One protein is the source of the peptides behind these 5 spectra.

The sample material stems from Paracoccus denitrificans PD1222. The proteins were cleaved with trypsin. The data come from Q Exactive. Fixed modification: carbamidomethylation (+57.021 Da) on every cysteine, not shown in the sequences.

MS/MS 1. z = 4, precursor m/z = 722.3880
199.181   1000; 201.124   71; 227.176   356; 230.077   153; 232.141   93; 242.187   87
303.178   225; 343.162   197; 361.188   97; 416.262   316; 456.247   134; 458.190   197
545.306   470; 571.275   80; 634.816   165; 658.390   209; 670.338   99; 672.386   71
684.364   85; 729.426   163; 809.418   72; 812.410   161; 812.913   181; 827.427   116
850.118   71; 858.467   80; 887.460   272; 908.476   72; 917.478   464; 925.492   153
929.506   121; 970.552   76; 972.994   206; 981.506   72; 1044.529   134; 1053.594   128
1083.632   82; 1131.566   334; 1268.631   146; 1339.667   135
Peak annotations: a2 at 199.181 | y5 at 545.306 | y18^2 at 917.478 | b2 at 227.176 | y11 at 1131.566 | y4 at 416.262 | y25^3 at 887.460 | y3 at 303.178 | y6 at 658.390 | y19-17^2 at 972.994 | int LND at 343.162 | int NDLD at 458.190 | y16^2 M+1 at 812.913 | y12^2 at 634.816 | y7 at 729.426 | y16^2 at 812.410 | int ND at 230.077 | y12 at 1268.631 | y13 at 1339.667 | b4 at 456.247 | y10 at 1044.529 | b9 at 1053.594 | y9 at 929.506 | y13^2 at 670.338 | y2 at 232.141 | int LK at 242.187 | b6 at 684.364 | y8 at 858.467 | y19^2 at 981.506 | y18-18^2 at 908.476
Call: LLNDLDLKQPINGIAHSDAEAIEIAGR
Confidence: 0.99

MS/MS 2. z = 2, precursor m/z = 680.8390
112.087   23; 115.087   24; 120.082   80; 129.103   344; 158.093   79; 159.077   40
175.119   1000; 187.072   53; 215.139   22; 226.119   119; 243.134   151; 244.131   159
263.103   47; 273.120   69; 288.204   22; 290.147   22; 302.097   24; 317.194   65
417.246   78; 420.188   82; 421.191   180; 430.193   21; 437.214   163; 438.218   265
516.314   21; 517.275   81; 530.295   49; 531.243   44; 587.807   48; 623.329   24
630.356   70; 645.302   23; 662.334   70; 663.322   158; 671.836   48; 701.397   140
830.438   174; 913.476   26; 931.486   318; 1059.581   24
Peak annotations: y1 at 175.119 | y9 at 931.486 | y8 at 830.438 | int DK at 244.131 | y7 at 701.397 | y5 at 517.275 | y1-17 at 158.093 | y6 at 630.356 | y3 at 317.194 | b2 at 187.072 | y10^2 at 530.295 | y11^2 at 587.807 | p-18^2 at 671.836 | b5 at 531.243 | a2 at 159.077 | y9-18 at 913.476 | y10 at 1059.581 | b3 at 302.097 | y12^2 at 623.329 | immonium R-17 at 112.087 | b4 at 430.193
Call: DADKTEALAEAAR
Confidence: 0.99

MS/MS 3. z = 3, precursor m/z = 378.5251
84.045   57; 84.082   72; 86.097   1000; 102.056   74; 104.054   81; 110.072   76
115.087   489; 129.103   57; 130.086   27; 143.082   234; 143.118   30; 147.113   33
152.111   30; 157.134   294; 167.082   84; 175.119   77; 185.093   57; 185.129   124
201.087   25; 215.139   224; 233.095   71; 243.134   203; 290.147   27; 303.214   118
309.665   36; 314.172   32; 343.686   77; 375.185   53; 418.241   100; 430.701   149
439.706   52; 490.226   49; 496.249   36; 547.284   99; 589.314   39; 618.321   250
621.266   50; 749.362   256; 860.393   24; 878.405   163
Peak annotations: immonium L/I at 86.097 | a2 at 115.087 | int AI-28 at 157.134 | y6 at 749.362 | y5 at 618.321 | b2 at 143.082 | int IE-28 at 215.139 | int IE at 243.134 | y7 at 878.405 | y7-18^2 at 430.701 | int AI at 185.129 | y2 at 303.214 | y3 at 418.241 | y4 at 547.284 | immonium M at 104.054 | immonium E at 102.056 | immonium K-17 at 84.082 | y1-18 at 129.103 | immonium E-18 at 84.045 | y6^2 at 375.185 | y7^2 at 439.706 | y8^2 at 496.249 | y5^2 at 309.665 | y1 at 147.113 | int AIE at 314.172 | y2^2 at 152.111 | y1-17 at 130.086 | int AE at 201.087 | y7-18 at 860.393
Call: AAIEMAEDRK
Confidence: 0.99

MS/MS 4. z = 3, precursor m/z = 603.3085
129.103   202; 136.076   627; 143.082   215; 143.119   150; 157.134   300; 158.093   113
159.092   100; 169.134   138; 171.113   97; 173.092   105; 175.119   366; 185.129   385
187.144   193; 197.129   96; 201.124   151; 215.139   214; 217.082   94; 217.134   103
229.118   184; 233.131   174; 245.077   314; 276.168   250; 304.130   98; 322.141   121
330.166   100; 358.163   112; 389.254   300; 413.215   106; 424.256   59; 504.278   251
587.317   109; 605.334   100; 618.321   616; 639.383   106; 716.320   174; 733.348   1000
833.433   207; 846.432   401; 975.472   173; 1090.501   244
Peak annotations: y6 at 733.348 | immonium Y at 136.076 | y5 at 618.321 | y7 at 846.432 | b2 at 185.129 | y1 at 175.119 | int DE at 245.077 | a2 at 157.134 | y3 at 389.254 | b5 at 504.278 | y2 at 276.168 | y9 at 1090.501 | int TL at 215.139 | b8 at 833.433 | int TL-28 at 187.144 | int LD at 229.118 | y6-17 at 716.320 | y8 at 975.472 | int LD-28 at 201.124 | int AV-28 at 143.119 | int GYT at 322.141 | y1-17 at 158.093 | int LDE at 358.163 | b6-18 at 587.317 | b6 at 605.334 | int TLD at 330.166 | int GYT-18 at 304.130 | int AV at 171.113 | int TL-18 at 197.129 | int DE-28 at 217.082
Call: LAVGYTLDELDNDITR
Confidence: 0.99

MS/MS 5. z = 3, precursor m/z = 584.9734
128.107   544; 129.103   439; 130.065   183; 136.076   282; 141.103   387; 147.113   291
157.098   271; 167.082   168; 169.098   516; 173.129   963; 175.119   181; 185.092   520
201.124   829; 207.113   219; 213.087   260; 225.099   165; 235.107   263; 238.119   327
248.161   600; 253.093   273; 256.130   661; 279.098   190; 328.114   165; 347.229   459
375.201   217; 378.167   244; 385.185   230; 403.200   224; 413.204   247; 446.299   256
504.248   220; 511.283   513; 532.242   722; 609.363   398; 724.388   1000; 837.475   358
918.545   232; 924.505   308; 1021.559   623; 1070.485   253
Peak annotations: y6 at 724.388 | a2 at 173.129 | b2 at 201.124 | int PASFE at 532.242 | int PAS at 256.130 | y9 at 1021.559 | y2 at 248.161 | int PS at 185.092 | int PA at 169.098 | y9^2 at 511.283 | y3 at 347.229 | y1-18 at 129.103 | y5 at 609.363 | int PA-28 at 141.103 | y7 at 837.475 | int PAS-18 at 238.119 | y8 at 924.505 | y1 at 147.113 | immonium Y at 136.076 | int PS-28 at 157.098 | int SF at 235.107 | y4 at 446.299 | int PSID at 413.204 | int DYV at 378.167 | int PASF at 403.200 | int SF-28 at 207.113 | int DY at 279.098 | int PS-18 at 167.082
Call: VTPASFEPSIDYVVTK
Confidence: 0.99

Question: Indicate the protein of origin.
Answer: Carbamoyl phosphate synthase large chain (carB, A1B380).

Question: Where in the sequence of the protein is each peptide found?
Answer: AAIEMAEDRK (121-130), LAVGYTLDELDNDITR (339-354), VTPASFEPSIDYVVTK (355-370), LLNDLDLKQPINGIAHSDAEAIEIAGR (700-726), DADKTEALAEAAR (991-1003).

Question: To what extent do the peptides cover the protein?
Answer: 82 of 1110 residues; coverage 7%.